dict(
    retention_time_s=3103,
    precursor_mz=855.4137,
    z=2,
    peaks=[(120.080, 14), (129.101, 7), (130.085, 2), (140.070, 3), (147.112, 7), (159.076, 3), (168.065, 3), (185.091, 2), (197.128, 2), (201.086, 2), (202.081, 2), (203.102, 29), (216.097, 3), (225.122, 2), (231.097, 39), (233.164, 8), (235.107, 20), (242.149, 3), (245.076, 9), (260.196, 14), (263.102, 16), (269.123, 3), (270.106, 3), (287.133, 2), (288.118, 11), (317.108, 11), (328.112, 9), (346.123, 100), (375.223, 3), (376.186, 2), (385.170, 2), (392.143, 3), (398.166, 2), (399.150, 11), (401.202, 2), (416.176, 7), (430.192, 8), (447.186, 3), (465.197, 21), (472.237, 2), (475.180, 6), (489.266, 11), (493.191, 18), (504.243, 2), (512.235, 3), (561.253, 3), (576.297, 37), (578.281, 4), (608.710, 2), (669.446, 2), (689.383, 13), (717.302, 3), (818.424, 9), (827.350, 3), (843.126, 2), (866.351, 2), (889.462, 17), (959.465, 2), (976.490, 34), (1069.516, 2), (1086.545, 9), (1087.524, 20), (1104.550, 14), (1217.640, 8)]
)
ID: TEDFIQSAEISNDLK (0.99)
Mods: none
Molecular formula: C73H116N18O29
Intensity explained: 90%
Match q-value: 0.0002
Fragment annotation: Imm-F 120.08, y1-H2O 129.10, y1-NH3 130.09, y1 147.11, internal SA 159.08, internal AE 201.09, internal SN 202.08, a2 203.10, internal QS 216.10, b2 231.10, internal DF-CO 235.11, internal IQ 242.15, internal ED 245.08, y2 260.20, internal DF 263.10, internal QSA-H2O 269.12, internal SAE-H2O 270.11, internal QSA 287.13, internal SAE 288.12, internal SND 317.11, b3-H2O 328.11, b3 346.12, y3 375.22, internal DFI 376.19, internal EDF 392.14, y7-NH3(2+) 401.20, internal QSAE 416.18, internal ISND 430.19, a4 465.20, y4-NH3 472.24, b4-H2O 475.18, y4 489.27, b4 493.19, internal DFIQ 504.24, y5 576.30, y6 689.38, b6-NH3 717.30, y7 818.42, y8 889.46, y9-NH3 959.47, y9 976.49, y10-H2O 1086.55, y10-NH3 1087.52, y10 1104.55, y11 1217.64

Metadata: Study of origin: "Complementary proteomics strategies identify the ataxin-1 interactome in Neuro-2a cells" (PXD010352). The sample was taken from Mus musculus. The sample: strain: Neuro-2a; material: cell lysate pulldown; genotype: GFP-ataxin-1[85Q] expression; treatment: arsenite; dose: 300 uM; time: 1 h arsenite after 24 h transfection; extract: GFP-trap pulldown. The proteins underwent trypsin digestion. Acquisition instrument: Q Exactive.